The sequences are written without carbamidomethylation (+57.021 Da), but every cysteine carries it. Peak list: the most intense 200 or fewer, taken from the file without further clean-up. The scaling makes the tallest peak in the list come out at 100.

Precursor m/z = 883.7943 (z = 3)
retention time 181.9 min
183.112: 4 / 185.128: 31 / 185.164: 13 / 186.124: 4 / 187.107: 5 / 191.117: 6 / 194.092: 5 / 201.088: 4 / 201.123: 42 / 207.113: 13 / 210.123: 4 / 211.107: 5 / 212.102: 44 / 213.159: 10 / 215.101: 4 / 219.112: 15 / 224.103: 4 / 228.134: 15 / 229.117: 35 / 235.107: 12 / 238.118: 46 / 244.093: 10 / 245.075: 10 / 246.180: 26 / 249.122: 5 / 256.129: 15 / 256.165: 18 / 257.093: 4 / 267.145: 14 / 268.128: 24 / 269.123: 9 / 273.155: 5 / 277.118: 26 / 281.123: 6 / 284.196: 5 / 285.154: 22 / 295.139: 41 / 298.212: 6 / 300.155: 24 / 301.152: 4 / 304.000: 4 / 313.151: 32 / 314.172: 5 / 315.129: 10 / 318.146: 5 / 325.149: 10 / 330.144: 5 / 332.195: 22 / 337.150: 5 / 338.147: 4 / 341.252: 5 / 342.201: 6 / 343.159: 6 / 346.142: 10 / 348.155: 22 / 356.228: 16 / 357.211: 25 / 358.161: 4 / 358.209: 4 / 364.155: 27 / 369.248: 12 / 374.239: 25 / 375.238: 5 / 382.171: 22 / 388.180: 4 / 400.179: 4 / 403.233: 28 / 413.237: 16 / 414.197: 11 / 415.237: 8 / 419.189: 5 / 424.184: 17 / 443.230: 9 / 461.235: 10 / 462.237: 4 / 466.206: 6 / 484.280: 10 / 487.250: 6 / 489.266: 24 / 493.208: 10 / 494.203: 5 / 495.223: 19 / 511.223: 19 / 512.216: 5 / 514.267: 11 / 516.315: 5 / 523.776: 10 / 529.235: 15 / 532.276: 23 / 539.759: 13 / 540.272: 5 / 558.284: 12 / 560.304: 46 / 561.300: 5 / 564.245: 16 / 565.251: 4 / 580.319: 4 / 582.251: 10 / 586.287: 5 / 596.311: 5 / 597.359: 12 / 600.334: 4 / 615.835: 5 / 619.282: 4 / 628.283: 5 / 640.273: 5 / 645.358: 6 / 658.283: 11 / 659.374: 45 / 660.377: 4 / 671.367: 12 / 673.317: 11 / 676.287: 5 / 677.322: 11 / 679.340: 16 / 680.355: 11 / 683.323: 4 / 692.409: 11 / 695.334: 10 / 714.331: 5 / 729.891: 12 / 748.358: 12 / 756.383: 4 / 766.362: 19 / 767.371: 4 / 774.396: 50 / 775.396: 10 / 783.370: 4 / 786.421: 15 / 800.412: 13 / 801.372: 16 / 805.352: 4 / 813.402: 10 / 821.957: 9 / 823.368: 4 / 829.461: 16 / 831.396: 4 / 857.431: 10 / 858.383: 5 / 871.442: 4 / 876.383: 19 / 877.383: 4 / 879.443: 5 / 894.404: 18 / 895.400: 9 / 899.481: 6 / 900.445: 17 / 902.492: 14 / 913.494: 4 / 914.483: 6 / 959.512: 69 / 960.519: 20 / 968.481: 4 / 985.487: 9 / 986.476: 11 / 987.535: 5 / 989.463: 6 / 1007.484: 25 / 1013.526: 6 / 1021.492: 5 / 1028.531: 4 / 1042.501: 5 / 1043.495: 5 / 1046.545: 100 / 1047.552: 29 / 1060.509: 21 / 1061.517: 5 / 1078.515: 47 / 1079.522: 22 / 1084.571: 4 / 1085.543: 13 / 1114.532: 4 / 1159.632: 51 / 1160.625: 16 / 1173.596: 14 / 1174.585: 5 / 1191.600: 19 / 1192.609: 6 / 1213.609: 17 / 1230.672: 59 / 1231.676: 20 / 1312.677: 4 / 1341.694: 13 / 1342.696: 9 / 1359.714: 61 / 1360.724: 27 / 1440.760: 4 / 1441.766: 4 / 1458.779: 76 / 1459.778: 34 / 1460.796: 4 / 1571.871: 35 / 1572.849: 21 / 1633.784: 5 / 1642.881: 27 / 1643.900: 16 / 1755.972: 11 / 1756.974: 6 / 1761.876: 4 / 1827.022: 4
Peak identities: 246.180 y2 +VK | 374.239 y3 +Q | 489.266 y4 +D | 560.304 y5 +A | 659.374 y6 +V | 774.396 y7 +D | 902.492 y8 +K | 959.512 y9 +G | 1046.545 y10 +S | 523.776 y10^2 | 1159.632 y11 +L | 580.319 y11^2 | 1230.672 y12 +A | 615.835 y12^2 | 1359.714 y13 +E | 680.355 y13^2 | 1458.779 y14 +V | 729.891 y14^2 | 1571.871 y15 +I | 786.421 y15^2 | 1642.881 y16 +A | 821.957 y16^2 | 1755.972 y17 +L | 1827.022 y18 +A | 987.535 y19^2 +F | 212.102 b3 +GPG | 313.151 b4 +T | 400.179 b5 +S | 676.287 b7 +FE | 823.368 b8 +F | 894.404 b9 +A | 1007.484 b10 +L | 1078.515 b11 +A | 1191.600 b12 +I | 356.228 y3-18 | 357.211 y3-17 | 756.383 y7-18 | 443.230 y8-17^2 | 1028.531 y10-18 | 1341.694 y13-18 | 1440.760 y14-18 | 1441.766 y14-17 | 194.092 b3-18 | 295.139 b4-18 | 382.171 b5-18 | 529.235 b6-18 | 658.283 b7-18 | 805.352 b8-18 | 876.383 b9-18 | 989.463 b10-18 | 1060.509 b11-18 | 1173.596 b12-18 | 285.154 a4 | 183.112 LS-18 internal | 185.128 AL internal | 185.164 IV-28 internal | 186.124 GK internal | 187.107 DV-28 internal | 191.117 FA-28 internal | 201.088 EA internal | 201.123 LS internal | 207.113 SF-28 internal | 211.107 VE-18 internal | 213.159 IV internal | 215.101 DV internal | 219.112 FA internal | 228.134 QV internal | 229.117 VE internal | 235.107 SF internal | 238.118 PGT-18 internal | 244.093 DQ internal | 249.122 FE-28 internal | 256.129 PGT internal | 256.165 ALA internal | 273.155 SGK internal | 277.118 FE internal | 284.196 AIV internal | 298.212 LAI internal | 300.155 VEA internal | 301.152 GKD internal | 314.172 EAL internal | 315.129 ADQ internal | 330.144 EFA-18 internal | 332.195 FAL internal | 342.201 IVE internal | 343.159 DQV internal | 348.155 EFA internal | 369.248 ALAI internal | 388.180 SGKD internal | 403.233 FALA internal | 413.237 AIVE internal | 414.197 VADQ internal | 424.184 FEF internal | 495.223 FEFA internal | 660.377 y6 isotope | 775.396 y7 isotope | 877.383 b9-18 isotope | 895.400 b9 isotope | 960.519 y9 isotope | 1047.552 y10 isotope | 1061.517 b11-18 isotope | 1079.522 b11 isotope | 1192.609 b12 isotope | 1231.676 y12 isotope | 1342.696 y13-18 isotope | 1360.724 y13 isotope | 1459.778 y14 isotope | 1756.974 y17 isotope
Interpretation: GPGTSFEFALAIVEALSGKDVADQVK
ID confidence: near certain
Mods: none
Monoisotopic mass: 2648.3697 Da
Error: -3.3 ppm
Intensity explained: 72%
Cleavages seen: 21 of 25
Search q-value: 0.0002
Protein: DJ-1/PfpI domain-containing protein (PARK7, A0ABI7ZWL6)
Organism: Felis catus
Observed mass: 2648.361 Da

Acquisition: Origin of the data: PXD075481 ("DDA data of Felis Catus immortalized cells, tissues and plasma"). Sample source (organism): Felis catus. Conditions of this sample: material: brain tissue; health: healthy. Proteolysis was carried out with trypsin. Acquisition: HCD on Q Exactive HF.